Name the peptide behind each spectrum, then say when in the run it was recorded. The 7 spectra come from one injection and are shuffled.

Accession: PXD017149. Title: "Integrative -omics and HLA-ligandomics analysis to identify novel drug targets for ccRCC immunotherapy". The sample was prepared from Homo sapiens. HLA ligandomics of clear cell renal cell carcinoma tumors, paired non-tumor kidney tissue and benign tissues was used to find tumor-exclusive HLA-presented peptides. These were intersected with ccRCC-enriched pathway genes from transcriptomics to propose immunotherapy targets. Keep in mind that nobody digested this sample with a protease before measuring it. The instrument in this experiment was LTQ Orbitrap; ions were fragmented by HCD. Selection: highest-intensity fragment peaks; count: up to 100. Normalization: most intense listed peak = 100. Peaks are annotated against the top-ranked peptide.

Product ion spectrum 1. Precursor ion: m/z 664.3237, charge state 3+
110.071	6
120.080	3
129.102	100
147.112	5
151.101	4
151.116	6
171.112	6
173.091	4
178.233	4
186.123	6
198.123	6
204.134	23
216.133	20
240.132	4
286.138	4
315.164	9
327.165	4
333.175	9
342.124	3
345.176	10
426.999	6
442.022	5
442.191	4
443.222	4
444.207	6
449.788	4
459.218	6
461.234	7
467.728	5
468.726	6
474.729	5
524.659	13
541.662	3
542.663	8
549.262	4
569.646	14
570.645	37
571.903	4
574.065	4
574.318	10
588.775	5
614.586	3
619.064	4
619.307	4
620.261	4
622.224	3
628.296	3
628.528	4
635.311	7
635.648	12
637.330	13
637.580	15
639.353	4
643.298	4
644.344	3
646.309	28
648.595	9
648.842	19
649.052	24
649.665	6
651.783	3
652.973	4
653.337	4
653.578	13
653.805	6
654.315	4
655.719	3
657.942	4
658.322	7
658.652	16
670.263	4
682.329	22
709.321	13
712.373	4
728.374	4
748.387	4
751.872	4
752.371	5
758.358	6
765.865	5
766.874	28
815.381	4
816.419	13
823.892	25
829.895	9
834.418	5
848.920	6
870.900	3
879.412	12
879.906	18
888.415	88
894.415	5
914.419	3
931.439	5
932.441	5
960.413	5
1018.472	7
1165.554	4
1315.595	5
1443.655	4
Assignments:
147.112,y1+ +K
204.134,y2+ +G
333.175,y3+ +E
461.234,y4+ +Q
574.318,y5+ +L
816.419,y7+ +NQ
931.439,y8+ +D
1018.472,y9+ +S
766.874,y13++
823.892,y14++ +N
888.415,y15++ +E
635.311,y16+++ +K
216.133,b2+ +SK
345.176,b3+ +E
173.091,b3++
459.218,b4+ +N
712.373,b6+ +PR
709.321,b12++
765.865,b13++ +L
829.895,b14++ +Q
894.415,b15++ +E
129.102,y1-H2O+
186.123,y2-H2O+
315.164,y3-H2O+
443.222,y4-H2O+
444.207,y4-NH3+
914.419,y8-NH3+
758.358,y13-NH3++
815.381,y14-NH3++
879.412,y15-H2O++
879.906,y15-NH3++
198.123,b2-H2O+
327.165,b3-H2O+
442.191,b4-NH3+
658.322,precursor-H2O+++
658.652,precursor-NH3+++
120.080,immonium F
635.648,y16+++ isotope
932.441,y8+ isotope
Leading candidate: SKENPRNFSDNQLQEGK (confidence 99%)
Recorded at 32.1 min

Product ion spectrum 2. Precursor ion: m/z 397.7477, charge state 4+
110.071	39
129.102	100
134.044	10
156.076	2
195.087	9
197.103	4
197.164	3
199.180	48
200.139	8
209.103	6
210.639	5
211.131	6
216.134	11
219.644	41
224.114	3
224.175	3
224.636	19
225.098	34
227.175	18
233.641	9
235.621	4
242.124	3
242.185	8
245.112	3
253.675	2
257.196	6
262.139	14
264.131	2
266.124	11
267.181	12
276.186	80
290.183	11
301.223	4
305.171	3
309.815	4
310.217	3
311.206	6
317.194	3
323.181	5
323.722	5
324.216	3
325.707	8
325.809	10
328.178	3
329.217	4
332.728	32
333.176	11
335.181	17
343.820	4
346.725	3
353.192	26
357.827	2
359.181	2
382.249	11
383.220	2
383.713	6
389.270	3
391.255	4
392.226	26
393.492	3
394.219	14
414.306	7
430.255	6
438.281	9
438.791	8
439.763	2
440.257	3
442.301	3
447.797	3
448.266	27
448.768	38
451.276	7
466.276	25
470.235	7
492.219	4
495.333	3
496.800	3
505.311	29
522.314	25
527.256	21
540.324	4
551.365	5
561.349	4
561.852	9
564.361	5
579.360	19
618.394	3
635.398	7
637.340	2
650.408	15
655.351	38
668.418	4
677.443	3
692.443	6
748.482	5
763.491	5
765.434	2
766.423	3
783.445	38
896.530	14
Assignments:
134.044,y1+ +D
262.139,y2+ +K
333.176,y3+ +A
470.235,y4+ +H
235.621,y4++
527.256,y5+ +G
264.131,y5++
655.351,y6+ +K
328.178,y6++
783.445,y7+ +K
392.226,y7++
896.530,y8+ +I
448.768,y8++
505.311,y9++ +I
561.852,y10++ +I
618.394,y11++ +I
225.098,b2+ +HS
353.192,b3+ +K
466.276,b4+ +I
233.641,b4++
579.360,b5+ +I
290.183,b5++
692.443,b6+ +I
346.725,b6++
245.112,y2-NH3+
637.340,y6-H2O+
765.434,y7-H2O+
766.423,y7-NH3+
383.220,y7-H2O++
383.713,y7-NH3++
439.763,y8-H2O++
440.257,y8-NH3++
496.800,y9-NH3++
335.181,b3-H2O+
448.266,b4-H2O+
224.636,b4-H2O++
561.349,b5-H2O+
551.365,b10-NH3++
197.103,a2+
438.281,a4+
393.492,precursor-NH3++++
195.087,internal-GH
199.180,internal-II-CO
200.139,internal-AK
209.103,internal-HA
216.134,internal-SK
227.175,internal-II
242.185,internal-KI
257.196,internal-KK
266.124,internal-GHA
311.206,internal-SKI-H2O
323.181,internal-KGH
329.217,internal-SKI
394.219,internal-KGHA
442.301,internal-SKII
451.276,internal-KKGH
110.071,immonium H
Leading candidate: HSKIIIIKKGHAKD (confidence 99%)
Recorded at 23.7 min

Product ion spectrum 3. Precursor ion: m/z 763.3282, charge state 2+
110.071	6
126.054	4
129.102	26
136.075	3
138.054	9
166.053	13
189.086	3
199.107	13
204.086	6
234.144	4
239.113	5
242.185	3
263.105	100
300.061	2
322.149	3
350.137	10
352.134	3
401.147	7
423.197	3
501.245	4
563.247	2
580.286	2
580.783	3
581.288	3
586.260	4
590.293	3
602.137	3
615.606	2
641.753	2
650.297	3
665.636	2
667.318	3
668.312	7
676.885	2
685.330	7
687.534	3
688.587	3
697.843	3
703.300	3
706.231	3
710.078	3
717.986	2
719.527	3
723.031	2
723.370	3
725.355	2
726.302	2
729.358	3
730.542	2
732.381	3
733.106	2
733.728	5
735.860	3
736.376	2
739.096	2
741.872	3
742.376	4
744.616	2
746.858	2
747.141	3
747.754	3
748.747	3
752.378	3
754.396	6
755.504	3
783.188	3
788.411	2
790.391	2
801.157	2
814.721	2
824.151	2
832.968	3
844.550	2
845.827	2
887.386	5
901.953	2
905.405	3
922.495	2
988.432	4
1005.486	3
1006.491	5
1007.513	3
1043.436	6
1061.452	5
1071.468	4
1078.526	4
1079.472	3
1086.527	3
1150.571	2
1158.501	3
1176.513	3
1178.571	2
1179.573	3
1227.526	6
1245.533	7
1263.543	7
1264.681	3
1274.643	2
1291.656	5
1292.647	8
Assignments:
166.053,y1+ +M[Oxidation]
263.105,y2+ +P
350.137,y3+ +S
322.149,b3+ +SPH
423.197,b4+ +T
586.260,b5+ +Y
685.330,b6+ +V
887.386,b8+ +SD
988.432,b9+ +T
1176.513,b11+ +TS
1263.543,b12+ +S
199.107,y2-CH4SO+
667.318,b6-H2O+
1071.468,b10-H2O+
1158.501,b11-H2O+
1245.533,b12-H2O+
501.245,internal-HTYV
110.071,immonium H
136.075,immonium Y
Leading candidate: SPHTYVSDTTSSPM[Oxidation] (confidence 99%)
Recorded at 35.3 min

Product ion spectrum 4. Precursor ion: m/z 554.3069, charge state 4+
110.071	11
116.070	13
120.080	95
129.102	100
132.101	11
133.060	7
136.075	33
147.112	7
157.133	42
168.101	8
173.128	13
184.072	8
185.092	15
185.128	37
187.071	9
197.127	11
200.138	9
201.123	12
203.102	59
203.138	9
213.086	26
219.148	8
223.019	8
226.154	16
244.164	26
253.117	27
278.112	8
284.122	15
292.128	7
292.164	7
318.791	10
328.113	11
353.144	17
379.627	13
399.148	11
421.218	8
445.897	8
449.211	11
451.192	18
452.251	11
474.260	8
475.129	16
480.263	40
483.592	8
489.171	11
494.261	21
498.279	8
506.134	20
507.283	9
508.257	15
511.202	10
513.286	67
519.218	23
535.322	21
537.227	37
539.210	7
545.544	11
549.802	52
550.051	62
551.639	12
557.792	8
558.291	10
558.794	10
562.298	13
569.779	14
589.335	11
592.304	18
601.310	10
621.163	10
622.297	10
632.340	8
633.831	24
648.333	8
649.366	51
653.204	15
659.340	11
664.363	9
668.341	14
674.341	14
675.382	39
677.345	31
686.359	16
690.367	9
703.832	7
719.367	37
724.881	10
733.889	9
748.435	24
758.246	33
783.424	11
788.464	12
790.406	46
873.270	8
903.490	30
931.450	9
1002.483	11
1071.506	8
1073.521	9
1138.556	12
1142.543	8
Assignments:
147.112,y1+ +K
244.164,y2+ +P
535.322,y4+ +YK
649.366,y5+ +N
748.435,y6+ +V
551.639,y13+++
589.335,y14+++ +L
498.279,y16++++ +SH
449.211,b4+
562.298,b5+ +L
1138.556,b9+
569.779,b9++
633.831,b10++ +K
677.345,b11++ +S
733.889,b12++ +I
783.424,b13++ +V
129.102,y1-H2O+
226.154,y2-H2O+
632.340,y5-NH3+
668.341,b11-H2O++
724.881,b12-H2O++
197.127,a2+
421.218,a4+
549.802,precursor-H2O++++
550.051,precursor-NH3++++
110.071,immonium H
136.075,immonium Y
Leading candidate: [Gln->pyro-Glu]-QLSHLRQYEKSIVNYKPK (confidence 99%)
Recorded at 57.5 min

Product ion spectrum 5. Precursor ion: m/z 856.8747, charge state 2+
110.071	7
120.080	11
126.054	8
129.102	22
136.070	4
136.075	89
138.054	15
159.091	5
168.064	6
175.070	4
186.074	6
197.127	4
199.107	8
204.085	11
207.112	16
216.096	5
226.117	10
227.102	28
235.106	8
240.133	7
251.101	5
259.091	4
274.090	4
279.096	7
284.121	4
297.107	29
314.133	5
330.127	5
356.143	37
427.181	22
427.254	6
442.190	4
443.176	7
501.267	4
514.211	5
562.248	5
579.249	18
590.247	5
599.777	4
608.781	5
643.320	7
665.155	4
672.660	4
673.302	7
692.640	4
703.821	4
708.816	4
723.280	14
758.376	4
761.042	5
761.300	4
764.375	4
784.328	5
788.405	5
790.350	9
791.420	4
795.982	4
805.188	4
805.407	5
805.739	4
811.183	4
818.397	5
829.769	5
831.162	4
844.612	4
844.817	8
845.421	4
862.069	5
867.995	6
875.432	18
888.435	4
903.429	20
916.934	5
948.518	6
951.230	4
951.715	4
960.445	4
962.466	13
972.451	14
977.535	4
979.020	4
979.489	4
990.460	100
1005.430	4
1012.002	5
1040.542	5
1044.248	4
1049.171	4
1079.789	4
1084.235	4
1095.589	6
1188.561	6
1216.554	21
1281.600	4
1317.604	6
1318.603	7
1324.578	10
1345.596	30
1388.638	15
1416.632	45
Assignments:
297.107,y2+ +YD
723.280,y6+
579.249,b5+
790.350,b7+ +PN
903.429,b8+ +L
990.460,b9+ +S
1216.554,b11+ +PE
608.781,b11++
1345.596,b12+ +E
673.302,b12++
1416.632,b13+ +A
708.816,b13++
279.096,y2-H2O+
972.451,b9-H2O+
599.777,b11-H2O++
175.070,a2+
875.432,a8+
962.466,a9+
1188.561,a11+
1317.604,a12+
1388.638,a13+
199.107,internal-PE-CO
207.112,internal-AY-CO
227.102,internal-PE
235.106,internal-AY
259.091,internal-EE
314.133,internal-SPE
330.127,internal-EEA
356.143,internal-PEE
427.181,internal-PEEA
443.176,internal-SPEE
590.247,internal-PEEAY
136.075,immonium Y
1318.603,a12+ isotope
Leading candidate: DSGYRPNLSPEEAYD (confidence 99%)
Recorded at 55.9 min

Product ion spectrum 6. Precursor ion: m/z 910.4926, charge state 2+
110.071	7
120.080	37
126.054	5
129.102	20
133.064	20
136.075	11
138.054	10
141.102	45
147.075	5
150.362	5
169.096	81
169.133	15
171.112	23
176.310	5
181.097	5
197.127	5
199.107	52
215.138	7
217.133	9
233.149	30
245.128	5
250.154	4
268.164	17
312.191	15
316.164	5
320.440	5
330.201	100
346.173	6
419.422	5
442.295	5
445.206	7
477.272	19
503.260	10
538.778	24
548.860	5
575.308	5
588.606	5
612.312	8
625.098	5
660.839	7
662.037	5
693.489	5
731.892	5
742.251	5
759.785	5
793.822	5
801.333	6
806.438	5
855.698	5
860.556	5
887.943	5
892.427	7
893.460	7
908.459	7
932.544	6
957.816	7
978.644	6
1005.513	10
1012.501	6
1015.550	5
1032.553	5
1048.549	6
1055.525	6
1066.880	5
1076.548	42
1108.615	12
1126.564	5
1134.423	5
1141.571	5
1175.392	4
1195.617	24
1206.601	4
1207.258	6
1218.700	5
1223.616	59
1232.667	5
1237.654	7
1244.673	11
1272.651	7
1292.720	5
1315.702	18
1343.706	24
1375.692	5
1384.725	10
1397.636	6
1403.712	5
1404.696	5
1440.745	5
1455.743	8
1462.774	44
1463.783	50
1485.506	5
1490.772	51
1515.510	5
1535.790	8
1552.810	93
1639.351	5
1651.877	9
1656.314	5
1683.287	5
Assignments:
233.149,y2+ +TL
330.201,y3+ +P
477.272,y4+ +F
1108.615,y10+
1237.654,y11+ +E
1384.725,y12+ +F
1552.810,y14+ +PA
1651.877,y15+ +V
169.096,b2+ +AP
268.164,b3+ +V
1343.706,b13+
1490.772,b14+ +F
215.138,y2-H2O+
312.191,y3-H2O+
1535.790,y14-NH3+
250.154,b3-H2O+
908.459,b9-NH3+
1141.571,b11-H2O+
141.102,a2+
1315.702,a13+
1462.774,a14+
169.133,internal-PV-CO
171.112,internal-PT-CO
181.097,internal-PT-H2O
197.127,internal-PV
199.107,internal-PT
217.133,internal-FP-CO
245.128,internal-FP
316.164,internal-PAF
346.173,internal-FPT
445.206,internal-PAFE
120.080,immonium F
1463.783,a14+ isotope
Leading candidate: APVPAFEGRSFLAFPTL (confidence 99%)
Recorded at 94.5 min

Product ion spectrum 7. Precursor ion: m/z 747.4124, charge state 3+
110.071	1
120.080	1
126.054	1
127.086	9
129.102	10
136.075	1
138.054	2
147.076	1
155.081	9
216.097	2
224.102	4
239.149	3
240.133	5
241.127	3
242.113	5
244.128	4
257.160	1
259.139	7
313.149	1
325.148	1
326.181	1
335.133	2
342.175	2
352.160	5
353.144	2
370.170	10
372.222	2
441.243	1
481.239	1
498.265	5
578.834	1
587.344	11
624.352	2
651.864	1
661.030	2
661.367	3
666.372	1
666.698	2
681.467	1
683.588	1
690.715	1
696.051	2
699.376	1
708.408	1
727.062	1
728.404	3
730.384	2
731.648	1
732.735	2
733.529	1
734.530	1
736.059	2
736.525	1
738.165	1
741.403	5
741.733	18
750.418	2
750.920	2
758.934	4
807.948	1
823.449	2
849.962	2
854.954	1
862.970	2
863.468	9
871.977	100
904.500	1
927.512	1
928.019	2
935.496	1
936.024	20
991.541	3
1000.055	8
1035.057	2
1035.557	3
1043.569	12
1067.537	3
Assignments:
147.076,y1+ +Q
244.128,y2+ +P
372.222,y3+ +K
904.500,y7+
587.344,y9++ +LR
651.864,y10++ +E
708.408,y11++ +I
758.934,y12++ +T
823.449,y13++ +E
871.977,y14++ +P
936.024,y15++ +K
1000.055,y16++ +Q
1043.569,y17++ +S
696.051,y17+++
728.404,y18+++ +P
155.081,b2+ +GP
242.113,b3+ +S
370.170,b4+ +Q
498.265,b5+ +K
1067.537,b10+
578.834,y9-NH3++
750.418,y12-NH3++
862.970,y14-H2O++
863.468,y14-NH3++
927.512,y15-NH3++
991.541,y16-NH3++
1035.057,y17-NH3++
224.102,b3-H2O+
352.160,b4-H2O+
353.144,b4-NH3+
481.239,b5-NH3+
127.086,a2+
342.175,a4+
741.403,precursor-H2O+++
741.733,precursor-NH3+++
216.097,internal-SQ
257.160,internal-QK
313.149,internal-PSQ
441.243,internal-PSQK
120.080,immonium F
750.920,y12-NH3++ isotope
928.019,y15-NH3++ isotope
1035.557,y17-NH3++ isotope
Leading candidate: GPSQKPETIELRTFQRKPQ (confidence 99%)
Recorded at 41.1 min